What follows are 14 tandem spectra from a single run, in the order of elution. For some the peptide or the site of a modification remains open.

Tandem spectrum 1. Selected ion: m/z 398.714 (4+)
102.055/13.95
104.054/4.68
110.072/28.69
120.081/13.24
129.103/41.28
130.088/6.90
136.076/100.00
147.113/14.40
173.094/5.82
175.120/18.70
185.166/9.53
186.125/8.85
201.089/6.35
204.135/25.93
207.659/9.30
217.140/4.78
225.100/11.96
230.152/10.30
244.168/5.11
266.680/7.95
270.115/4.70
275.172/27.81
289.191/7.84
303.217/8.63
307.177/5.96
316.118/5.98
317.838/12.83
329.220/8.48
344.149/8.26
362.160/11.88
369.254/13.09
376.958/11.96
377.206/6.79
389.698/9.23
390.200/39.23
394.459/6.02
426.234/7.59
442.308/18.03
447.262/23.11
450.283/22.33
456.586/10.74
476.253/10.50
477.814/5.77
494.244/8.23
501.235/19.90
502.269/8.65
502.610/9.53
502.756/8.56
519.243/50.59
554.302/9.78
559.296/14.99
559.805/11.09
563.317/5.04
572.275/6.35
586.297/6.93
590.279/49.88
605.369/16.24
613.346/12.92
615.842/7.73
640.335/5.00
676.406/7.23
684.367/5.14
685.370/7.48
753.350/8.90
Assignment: SHHLLH(ox)THYFKR
Certainty: likely, 75%
Other contenders: SHHLLHTH(ox)YFKR, long shot, 15%
Too few site-determining ions to place the modification firmly.
Ions assigned (best match):
- immonium Y, 136.076
- immonium H, 110.072
- y3+, 450.283
- y1+, 175.120
- y8++, 559.296
- immonium F, 120.081
- y4+, 613.346
- b2+, 225.100
- b3+, 362.160
- y10+++, 456.586
- y11+++, 502.269
- y2+, 303.217
- y7++, 502.756
- b3-H2O+, 344.149
- y7-NH3++, 494.244
- y9++, 615.842
- y6++, 426.234
- prec-NH3++++, 394.459
- y4++, 307.177
- y10++, 684.367

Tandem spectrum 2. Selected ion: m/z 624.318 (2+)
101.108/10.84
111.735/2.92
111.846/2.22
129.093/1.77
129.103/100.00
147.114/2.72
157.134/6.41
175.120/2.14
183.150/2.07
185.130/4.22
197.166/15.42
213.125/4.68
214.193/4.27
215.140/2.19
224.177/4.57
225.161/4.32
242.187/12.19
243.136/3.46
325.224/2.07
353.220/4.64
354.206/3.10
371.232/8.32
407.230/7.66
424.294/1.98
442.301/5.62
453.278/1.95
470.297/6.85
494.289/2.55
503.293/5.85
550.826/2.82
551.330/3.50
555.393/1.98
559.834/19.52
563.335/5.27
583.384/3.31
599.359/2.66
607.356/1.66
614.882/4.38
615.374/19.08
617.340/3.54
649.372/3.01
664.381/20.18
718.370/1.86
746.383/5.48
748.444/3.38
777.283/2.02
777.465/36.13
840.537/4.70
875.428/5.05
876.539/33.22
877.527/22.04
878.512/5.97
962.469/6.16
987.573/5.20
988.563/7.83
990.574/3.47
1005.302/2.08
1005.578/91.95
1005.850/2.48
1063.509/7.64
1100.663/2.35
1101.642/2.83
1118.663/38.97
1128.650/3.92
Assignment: ALTSEETNNIR
Certainty: likely, 80%
Ions assigned:
- y9+, 1063.509
- a2+, 157.134
- y8+, 962.469
- y6+, 746.383
- y7+, 875.428
- b2+, 185.130
- y5+, 617.340
- y1+, 175.120

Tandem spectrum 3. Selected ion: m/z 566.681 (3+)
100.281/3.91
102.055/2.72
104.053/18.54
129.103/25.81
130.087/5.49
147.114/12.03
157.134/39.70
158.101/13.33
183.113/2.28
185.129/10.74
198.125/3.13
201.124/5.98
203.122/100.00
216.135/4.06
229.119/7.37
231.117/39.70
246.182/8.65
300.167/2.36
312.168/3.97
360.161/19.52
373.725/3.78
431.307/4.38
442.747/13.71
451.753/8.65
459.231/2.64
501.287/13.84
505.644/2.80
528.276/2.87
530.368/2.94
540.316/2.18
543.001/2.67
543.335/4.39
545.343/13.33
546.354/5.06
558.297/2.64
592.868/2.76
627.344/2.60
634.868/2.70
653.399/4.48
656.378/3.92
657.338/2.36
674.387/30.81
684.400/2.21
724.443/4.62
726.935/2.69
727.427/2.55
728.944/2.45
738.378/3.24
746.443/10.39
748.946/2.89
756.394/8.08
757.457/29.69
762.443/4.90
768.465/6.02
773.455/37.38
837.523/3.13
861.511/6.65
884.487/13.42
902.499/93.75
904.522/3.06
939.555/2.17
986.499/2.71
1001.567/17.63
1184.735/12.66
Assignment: unidentified

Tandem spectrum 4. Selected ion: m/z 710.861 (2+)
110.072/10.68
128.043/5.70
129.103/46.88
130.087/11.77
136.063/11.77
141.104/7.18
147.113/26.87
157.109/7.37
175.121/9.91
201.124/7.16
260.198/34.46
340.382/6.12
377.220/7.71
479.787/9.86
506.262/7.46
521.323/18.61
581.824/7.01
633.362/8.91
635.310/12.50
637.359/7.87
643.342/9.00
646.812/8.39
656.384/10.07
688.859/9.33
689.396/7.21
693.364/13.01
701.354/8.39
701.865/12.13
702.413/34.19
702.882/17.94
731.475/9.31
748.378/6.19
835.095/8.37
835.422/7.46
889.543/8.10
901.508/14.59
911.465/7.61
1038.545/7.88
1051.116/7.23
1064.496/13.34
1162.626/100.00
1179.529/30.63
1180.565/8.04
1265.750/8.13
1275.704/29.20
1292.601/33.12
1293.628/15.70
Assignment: KLDH(ox)YLEETTR
Certainty: likely, 75%
Ions assigned:
- y10+, 1292.601
- y9+, 1179.529
- y8+, 1064.496
- y5+, 635.310
- prec-H2O++, 701.865
- immonium H, 110.072
- y1+, 175.121
- y10++, 646.812
- y3+, 377.220
- y4+, 506.262
- y1-H2O+, 157.109
- y6+, 748.378

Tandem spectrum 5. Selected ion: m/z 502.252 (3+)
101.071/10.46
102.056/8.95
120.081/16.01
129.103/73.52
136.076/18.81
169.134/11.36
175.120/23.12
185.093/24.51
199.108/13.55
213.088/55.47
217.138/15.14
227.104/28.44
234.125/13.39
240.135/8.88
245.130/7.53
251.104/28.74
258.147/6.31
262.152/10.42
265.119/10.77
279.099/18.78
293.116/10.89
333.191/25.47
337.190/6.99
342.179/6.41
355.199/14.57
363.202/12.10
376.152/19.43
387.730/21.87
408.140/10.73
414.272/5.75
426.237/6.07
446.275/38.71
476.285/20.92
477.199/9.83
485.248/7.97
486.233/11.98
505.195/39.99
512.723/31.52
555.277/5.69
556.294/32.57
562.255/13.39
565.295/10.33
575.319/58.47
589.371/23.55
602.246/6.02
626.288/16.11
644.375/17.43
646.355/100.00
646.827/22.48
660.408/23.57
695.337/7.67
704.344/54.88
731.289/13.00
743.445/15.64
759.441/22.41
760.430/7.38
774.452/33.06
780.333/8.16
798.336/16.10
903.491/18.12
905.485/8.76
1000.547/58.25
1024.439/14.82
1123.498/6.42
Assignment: PDYEPEKAELASR
Certainty: near certain, 99%
Ions assigned:
- y6+, 646.355
- y5+, 575.319
- y9+, 1000.547
- b2+, 213.088
- y12++, 704.344
- b4+, 505.195
- y4+, 446.275
- y7+, 774.452
- y10-H2O++, 556.294
- internal DY-CO, 251.104
- internal EP, 227.104
- y3+, 333.191
- a2+, 185.093
- y1+, 175.120
- y11++, 646.827
- y7++, 387.730
- b3+, 376.152
- immonium Y, 136.076
- internal DY, 279.099
- y8+, 903.491
- internal PEK, 355.199
- internal EP-CO, 199.108
- b6+, 731.289
- internal YE, 293.116
- internal YE-CO, 265.119
- internal DYE, 408.140
- y2+, 262.152
- y10++, 565.295
- a4+, 477.199
- immonium E, 102.056
- internal EK-H2O, 240.135
- y12-H2O++, 695.337
- internal PEK-H2O, 337.190
- internal EK, 258.147
- internal PEKA, 426.237
- b5+, 602.246
- internal PEKAE, 555.277

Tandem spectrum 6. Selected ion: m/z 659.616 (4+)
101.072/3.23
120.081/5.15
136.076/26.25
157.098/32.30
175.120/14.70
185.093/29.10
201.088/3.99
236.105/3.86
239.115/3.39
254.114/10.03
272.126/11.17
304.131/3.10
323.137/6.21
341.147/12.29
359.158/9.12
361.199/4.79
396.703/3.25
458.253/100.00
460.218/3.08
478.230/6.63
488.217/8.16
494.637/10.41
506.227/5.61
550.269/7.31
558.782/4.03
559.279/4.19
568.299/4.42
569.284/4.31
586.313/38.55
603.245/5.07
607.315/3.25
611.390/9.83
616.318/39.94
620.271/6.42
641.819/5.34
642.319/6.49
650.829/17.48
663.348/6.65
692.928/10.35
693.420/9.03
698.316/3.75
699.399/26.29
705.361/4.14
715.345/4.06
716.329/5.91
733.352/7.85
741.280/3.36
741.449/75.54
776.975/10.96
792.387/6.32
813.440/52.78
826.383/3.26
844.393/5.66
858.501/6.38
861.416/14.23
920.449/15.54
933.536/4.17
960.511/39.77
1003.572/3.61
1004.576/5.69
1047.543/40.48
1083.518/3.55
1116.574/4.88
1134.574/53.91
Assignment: THPDVLEQYAPYGLTK(me3)PIPANLR
Certainty: long shot, 35%
Ions assigned:
- y13++, 741.449
- immonium Y, 136.076
- b8+, 920.449
- y1+, 175.120
- y14++, 776.975
- y13+++, 494.637
- y12++, 692.928
- y11++, 611.390
- b5+, 550.269
- b6+, 663.348
- y15++, 858.501
- b7+, 792.387
- b9+, 1083.518
- b2+, 239.115
- b7++, 396.703
- immonium Q, 101.072
- internal QYAP, 460.218

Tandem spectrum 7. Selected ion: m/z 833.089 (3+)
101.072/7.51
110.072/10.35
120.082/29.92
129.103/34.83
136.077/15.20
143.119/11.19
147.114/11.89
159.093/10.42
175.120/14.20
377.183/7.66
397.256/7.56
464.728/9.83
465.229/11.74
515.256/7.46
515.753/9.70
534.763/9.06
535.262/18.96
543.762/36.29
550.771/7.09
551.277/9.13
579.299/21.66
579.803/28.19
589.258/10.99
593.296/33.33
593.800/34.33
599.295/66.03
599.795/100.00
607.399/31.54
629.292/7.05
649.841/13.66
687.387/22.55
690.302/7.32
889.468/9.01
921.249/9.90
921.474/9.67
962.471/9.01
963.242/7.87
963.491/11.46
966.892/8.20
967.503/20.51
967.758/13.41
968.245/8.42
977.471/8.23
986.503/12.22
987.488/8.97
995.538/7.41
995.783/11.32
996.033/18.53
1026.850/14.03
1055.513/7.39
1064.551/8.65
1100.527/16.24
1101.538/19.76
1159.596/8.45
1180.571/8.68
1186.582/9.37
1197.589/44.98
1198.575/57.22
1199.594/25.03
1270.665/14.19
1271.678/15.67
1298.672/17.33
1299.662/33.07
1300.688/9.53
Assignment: GRDYHWLTGVIPPEALTPDSDR selected as M+2
Certainty: very likely, 90%
Ions assigned:
- y11++ isotope, 599.795
- y11++, 599.295
- y11+, 1197.589
- b9++, 543.762
- b10++ isotope, 593.800
- b10++, 593.296
- y10+ isotope, 1101.538
- b9-H2O++ isotope, 535.262
- b11+, 1298.672
- y10+, 1100.527
- immonium Y, 136.077
- y1+, 175.120
- b11++, 649.841
- b7++ isotope, 465.229
- y5+, 589.258
- immonium W, 159.093
- immonium H, 110.072
- b7++, 464.728
- b8++ isotope, 515.753
- y10++ isotope, 551.277
- b9-H2O++, 534.763
- y11-NH3+, 1180.571
- y3+, 377.183
- b8++, 515.256
- y6+, 690.302
- y10++, 550.771
- b5+, 629.292

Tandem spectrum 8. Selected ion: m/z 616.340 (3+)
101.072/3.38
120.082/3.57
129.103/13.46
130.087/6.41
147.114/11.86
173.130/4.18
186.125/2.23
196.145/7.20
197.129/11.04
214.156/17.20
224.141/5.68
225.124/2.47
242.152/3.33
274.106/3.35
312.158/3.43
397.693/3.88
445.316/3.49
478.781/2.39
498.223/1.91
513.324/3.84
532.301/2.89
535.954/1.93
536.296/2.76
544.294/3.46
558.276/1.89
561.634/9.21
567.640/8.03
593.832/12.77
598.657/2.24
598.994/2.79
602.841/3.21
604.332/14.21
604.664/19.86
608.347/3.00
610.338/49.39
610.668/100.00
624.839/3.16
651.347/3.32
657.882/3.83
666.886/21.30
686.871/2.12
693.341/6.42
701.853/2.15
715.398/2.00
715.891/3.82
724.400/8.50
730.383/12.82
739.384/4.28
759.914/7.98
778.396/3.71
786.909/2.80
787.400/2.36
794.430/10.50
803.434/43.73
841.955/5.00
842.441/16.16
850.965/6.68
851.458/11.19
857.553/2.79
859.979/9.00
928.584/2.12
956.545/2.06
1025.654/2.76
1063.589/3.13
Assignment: QLSADVGIPAGLIELGKK with a calcium ion in place of two protons (+37.947 Da) (unlocalised)
Certainty: very likely, 90%
Ions assigned:
- prec-NH3+++, 610.668
- prec-H2O+++, 610.338
- y16++, 803.434
- a2+, 214.156
- b17-NH3++, 842.441
- y1-H2O+, 129.103
- y1+, 147.114
- y17-NH3++, 851.458
- y16-H2O++, 794.430
- y17++, 859.979
- y14++, 724.400
- y15++, 759.914
- y17-H2O++, 850.965
- y1-NH3+, 130.087
- b2-H2O+, 224.141
- b17-H2O++, 841.955
- y10++, 513.324
- y14-NH3++, 715.891
- y4+, 445.316
- b3-NH3+, 312.158
- a1+, 101.072
- b2+, 242.152
- y8+, 857.553
- y10+, 1025.654
- b2-NH3+, 225.124
- internal GK, 186.125
- y9+, 928.584
- y14-H2O++, 715.398

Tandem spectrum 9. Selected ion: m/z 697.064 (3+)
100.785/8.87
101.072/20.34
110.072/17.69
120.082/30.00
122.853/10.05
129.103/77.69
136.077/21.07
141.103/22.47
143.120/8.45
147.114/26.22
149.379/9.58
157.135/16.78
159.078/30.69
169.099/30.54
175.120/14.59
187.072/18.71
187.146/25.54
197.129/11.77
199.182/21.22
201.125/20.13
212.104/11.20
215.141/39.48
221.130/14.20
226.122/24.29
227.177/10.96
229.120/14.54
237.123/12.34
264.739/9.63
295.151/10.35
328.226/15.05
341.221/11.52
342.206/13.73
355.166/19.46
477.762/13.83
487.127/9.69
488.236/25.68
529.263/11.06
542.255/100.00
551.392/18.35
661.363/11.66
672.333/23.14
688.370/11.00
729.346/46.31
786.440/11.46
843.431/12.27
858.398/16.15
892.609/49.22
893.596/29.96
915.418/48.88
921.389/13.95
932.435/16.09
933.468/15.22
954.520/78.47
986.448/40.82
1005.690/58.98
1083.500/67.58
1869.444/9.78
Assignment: LDLLKLPVLPAGEGPSPEDK selected as M+1
Certainty: near certain, 99%
Ions assigned:
- y11++, 542.255
- y1-H2O+, 129.103
- y11+, 1083.500
- b9+, 1005.690
- b8+, 892.609
- y9+, 915.418
- y7+, 729.346
- y10+, 986.448
- y1+, 147.114
- y4+, 488.236
- internal PAG, 226.122
- y6+, 672.333
- a2+, 201.125
- internal PAGE, 355.166
- y8+, 858.398
- b2+, 229.120
- b3+, 342.206

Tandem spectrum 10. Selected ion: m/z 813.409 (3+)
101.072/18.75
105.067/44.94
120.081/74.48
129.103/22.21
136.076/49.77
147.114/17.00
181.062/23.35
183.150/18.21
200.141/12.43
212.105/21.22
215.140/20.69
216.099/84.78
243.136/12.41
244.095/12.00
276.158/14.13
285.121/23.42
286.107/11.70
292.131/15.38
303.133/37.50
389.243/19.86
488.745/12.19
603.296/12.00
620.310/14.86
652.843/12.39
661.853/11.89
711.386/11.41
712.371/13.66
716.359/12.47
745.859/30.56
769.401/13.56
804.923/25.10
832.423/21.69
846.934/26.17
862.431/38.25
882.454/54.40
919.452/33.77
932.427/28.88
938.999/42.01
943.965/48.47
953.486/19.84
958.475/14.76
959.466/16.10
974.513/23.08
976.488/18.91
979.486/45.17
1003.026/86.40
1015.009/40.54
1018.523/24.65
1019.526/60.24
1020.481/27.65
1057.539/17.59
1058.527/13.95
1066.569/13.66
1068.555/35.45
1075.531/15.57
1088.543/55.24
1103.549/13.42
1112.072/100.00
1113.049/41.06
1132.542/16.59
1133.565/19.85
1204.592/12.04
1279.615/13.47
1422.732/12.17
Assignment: unidentified

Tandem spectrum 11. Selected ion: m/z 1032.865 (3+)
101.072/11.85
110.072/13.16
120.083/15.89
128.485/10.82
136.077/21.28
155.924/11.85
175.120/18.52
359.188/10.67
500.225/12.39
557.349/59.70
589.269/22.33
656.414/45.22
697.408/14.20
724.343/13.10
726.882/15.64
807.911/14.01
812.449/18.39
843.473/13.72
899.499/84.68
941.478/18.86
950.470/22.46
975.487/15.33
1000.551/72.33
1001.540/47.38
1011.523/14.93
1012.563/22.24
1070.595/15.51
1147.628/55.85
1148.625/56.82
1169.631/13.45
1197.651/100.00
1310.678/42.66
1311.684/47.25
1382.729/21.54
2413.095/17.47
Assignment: LRQWLDSLGQPATM(ox)TAYFTGADVPALTR selected as M+1
Certainty: very likely, 85%
Other contenders: LRQWLDSLGQP(ox)ATMTAYFTGADVPALTR selected as M+1, long shot, 5%
Too few site-determining ions to place the modification firmly.
Ions assigned (best match):
- b10+, 1197.651
- y9+, 899.499
- y10+, 1000.551
- y5+, 557.349
- y11+ isotope, 1148.625
- y11+, 1147.628
- y12+ isotope, 1311.684
- y6+, 656.414
- y12+, 1310.678
- internal PATM(ox)TA, 589.269
- b8+, 1012.563
- immonium Y, 136.077
- y18-NH3++, 941.478
- y1+, 175.120
- b6+, 812.449
- immonium F, 120.083
- b5+, 697.408
- immonium Q, 101.072

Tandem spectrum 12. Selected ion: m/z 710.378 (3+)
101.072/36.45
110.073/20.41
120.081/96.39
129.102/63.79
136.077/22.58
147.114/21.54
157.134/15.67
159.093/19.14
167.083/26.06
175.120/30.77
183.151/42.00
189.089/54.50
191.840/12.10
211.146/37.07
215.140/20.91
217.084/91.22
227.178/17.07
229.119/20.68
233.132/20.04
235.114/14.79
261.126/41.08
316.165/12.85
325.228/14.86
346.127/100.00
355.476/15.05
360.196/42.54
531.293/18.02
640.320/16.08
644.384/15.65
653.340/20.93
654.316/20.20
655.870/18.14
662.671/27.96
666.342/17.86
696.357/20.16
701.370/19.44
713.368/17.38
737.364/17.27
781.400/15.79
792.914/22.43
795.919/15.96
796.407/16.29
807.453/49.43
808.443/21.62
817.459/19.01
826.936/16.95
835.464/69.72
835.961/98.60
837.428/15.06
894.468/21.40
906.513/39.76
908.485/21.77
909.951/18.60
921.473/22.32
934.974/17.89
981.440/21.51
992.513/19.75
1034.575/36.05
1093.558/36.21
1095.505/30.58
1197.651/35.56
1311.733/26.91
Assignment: SEEIPYVLYQVGVSNFKR selected as M+1
Certainty: near certain, 99%
Ions assigned:
- b3+, 346.127
- y14++ isotope, 835.961
- immonium F, 120.081
- b2+, 217.084
- y14++, 835.464
- a2+, 189.089
- y7+, 807.453
- internal PYV, 360.196
- y8+, 906.513
- immonium Q, 101.072
- y9+, 1034.575
- y10+, 1197.651
- y1+, 175.120
- immonium Y, 136.077
- y11++, 655.870

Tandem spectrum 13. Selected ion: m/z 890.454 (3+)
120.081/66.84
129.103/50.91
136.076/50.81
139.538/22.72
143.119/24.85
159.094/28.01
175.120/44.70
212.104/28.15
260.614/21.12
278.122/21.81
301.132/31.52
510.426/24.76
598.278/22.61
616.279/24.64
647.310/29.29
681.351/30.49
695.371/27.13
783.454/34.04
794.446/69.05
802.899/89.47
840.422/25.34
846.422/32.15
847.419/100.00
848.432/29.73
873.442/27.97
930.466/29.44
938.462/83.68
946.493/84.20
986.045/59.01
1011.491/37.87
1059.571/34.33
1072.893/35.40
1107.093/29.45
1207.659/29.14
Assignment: LAGGEPVAVPSSPEN(deam)GFLVTVEDLDR
Certainty: likely, 80%
Ions assigned:
- y7+, 847.419
- y14++, 802.899
- y8+, 946.493
- y17++, 938.462
- b9+, 794.446
- immonium F, 120.081
- y1+, 175.120
- y9+, 1059.571
- y15++, 846.422
- y12-NH3++, 681.351
- y5+, 647.310
- b8+, 695.371

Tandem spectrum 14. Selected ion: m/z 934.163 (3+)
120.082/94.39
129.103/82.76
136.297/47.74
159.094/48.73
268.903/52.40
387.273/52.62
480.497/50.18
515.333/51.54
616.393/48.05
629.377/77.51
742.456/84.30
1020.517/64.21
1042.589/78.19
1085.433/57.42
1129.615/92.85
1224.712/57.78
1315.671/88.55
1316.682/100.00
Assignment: LGTPEDVAGVVSFLVGESGGWINGAVIR selected as M+1
Certainty: very likely, 90%
Ions assigned:
- y13+ isotope, 1316.682
- immonium F, 120.082
- y11+, 1129.615
- y13+, 1315.671
- y7+, 742.456
- y10+, 1042.589
- y6+, 629.377
- b11-H2O+, 1020.517
- y3+, 387.273
- y5+, 515.333
- immonium W, 159.094

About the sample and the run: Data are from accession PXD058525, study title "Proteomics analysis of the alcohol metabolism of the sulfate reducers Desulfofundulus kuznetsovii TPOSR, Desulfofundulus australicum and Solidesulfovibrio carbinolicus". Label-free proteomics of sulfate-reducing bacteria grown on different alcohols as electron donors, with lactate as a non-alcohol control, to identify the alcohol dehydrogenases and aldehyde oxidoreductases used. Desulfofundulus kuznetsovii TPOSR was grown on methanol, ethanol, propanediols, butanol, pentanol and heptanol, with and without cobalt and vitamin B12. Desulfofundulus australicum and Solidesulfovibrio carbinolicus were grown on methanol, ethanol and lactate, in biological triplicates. Proteins were digested with trypsin. MS instrument: Orbitrap Exploris 480 | fragmentation: HCD.